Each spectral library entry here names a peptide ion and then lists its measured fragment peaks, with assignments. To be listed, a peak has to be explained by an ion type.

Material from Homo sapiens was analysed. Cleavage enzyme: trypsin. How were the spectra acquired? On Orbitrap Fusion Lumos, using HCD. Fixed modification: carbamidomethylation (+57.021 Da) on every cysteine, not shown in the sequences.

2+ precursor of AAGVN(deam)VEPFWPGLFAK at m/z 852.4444
143.082	16	b2
147.113	5	y1
155.082	9	int(PG)
157.097	6	int(GV)
159.092	8	imm W
187.108	14	int(VN(deam)-CO)
200.103	43	b3
200.139	5	y2-H2O
201.123	5	y2-NH3
215.103	11	int(VN(deam))
217.134	5	int(PF-CO)
218.150	8	y2
228.134	7	int(AGV)
229.118	5	int(VE)
245.129	12	int(PF)
268.166	13	int(PGL)
271.177	30	a4
272.124	18	int(GVN(deam))
299.172	10	b4
343.162	13	int(AGVN(deam))
344.145	5	int(N(deam)VE)
365.219	13	y3
371.193	3	int(GVN(deam)V)
386.205	4	a5
396.188	9	b5-H2O
414.199	18	b5
415.235	8	int(PGLF)
431.208	10	int(PFW)
478.303	4	y4
485.272	6	a6
486.272	13	int(PGLFA)
513.267	4	b6
535.325	5	y5
632.377	100	y6
698.366	6	int(PFWPGL)
818.456	21	y7
965.525	5	y8
1062.577	55	y9
1173.610	8	y10-H2O
1191.620	14	y10
1290.689	4	y11
1405.714	12	y12
Estimated confidence: very strong, 99%